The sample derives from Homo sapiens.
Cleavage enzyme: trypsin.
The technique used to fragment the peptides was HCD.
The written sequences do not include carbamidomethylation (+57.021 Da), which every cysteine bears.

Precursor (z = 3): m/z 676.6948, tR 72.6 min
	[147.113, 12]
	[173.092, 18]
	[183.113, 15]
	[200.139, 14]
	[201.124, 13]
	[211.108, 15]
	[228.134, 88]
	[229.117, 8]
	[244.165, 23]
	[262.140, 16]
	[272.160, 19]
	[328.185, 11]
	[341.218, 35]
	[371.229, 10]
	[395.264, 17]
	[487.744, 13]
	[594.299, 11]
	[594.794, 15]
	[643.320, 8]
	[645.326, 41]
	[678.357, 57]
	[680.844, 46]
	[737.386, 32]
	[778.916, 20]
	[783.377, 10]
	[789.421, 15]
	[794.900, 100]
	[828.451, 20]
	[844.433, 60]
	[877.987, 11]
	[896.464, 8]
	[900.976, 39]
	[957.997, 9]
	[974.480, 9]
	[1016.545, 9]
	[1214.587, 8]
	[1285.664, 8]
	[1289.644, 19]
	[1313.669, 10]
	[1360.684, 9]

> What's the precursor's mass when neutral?
Applying (m/z − 1.00728) × 3 yields 2027.063 Da.

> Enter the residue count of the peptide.
20 residues.

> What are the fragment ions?
y1 +K = 147.113; y2 +D = 262.140; y8 = 789.421; y10 +NI = 1016.545; y13 +GSE = 1289.644; y13++ = 645.326; y14 +A = 1360.684; y14++ = 680.844; y15++ +L = 737.386; y16++ +D = 794.900; y17++ +V = 844.433; y18++ +L = 900.976; y19++ +N = 957.997; b2 +LN = 228.134; b3 +L = 341.218; b2-NH3 = 211.108; a2 = 200.139; DL-CO internal = 201.124; DL internal = 229.117; LVD internal = 328.185

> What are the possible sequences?
LNLVDLAGSENIGRSGAVDK, probability 99%

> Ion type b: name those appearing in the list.
b2 and b3.

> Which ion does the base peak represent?
m/z 794.900 is assigned as y16++, that is, the last 16 residues (DLAGSENIGRSGAVDK), charge 2+.

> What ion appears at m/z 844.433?
The ion observed at m/z 844.433 is y17++. It represents the last 17 residues (VDLAGSENIGRSGAVDK), charge 2+.